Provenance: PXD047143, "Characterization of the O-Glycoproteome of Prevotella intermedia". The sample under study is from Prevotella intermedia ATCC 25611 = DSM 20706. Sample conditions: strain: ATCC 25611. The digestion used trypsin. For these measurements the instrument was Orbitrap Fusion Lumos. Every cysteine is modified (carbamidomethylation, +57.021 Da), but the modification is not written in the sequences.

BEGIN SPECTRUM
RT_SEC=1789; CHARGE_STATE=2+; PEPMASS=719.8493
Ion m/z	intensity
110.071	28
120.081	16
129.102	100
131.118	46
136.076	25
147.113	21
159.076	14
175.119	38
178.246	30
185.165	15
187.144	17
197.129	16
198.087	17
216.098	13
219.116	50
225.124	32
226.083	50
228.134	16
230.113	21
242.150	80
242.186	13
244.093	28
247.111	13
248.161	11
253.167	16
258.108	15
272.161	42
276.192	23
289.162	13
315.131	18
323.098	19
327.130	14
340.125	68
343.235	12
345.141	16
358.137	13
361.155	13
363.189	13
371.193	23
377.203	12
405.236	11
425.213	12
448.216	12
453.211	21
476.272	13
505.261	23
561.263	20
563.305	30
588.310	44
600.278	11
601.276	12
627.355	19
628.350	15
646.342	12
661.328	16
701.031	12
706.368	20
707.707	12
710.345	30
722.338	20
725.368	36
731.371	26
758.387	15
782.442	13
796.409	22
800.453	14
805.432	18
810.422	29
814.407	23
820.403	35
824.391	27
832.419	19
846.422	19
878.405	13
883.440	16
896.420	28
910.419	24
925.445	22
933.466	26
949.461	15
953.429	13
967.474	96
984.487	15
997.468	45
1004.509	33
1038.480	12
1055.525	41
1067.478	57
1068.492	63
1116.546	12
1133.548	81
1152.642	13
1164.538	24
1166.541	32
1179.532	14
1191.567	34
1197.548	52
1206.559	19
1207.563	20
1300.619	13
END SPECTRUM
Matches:
* IQEATWMSTE(me)TK (confidence 40%)
* something unlisted (confidence 60%)
Fragment annotation:
- 147.113: y1 +K
- 248.161: y2 +T
- 710.345: y6
- 896.420: y7 +W
- 997.468: y8 +T
- 1197.548: y10 +EA
- 242.150: b2 +IQ
- 371.193: b3 +E
- 129.102: y1-H2O
- 878.405: y7-H2O
- 1179.532: y10-H2O
- 225.124: b2-NH3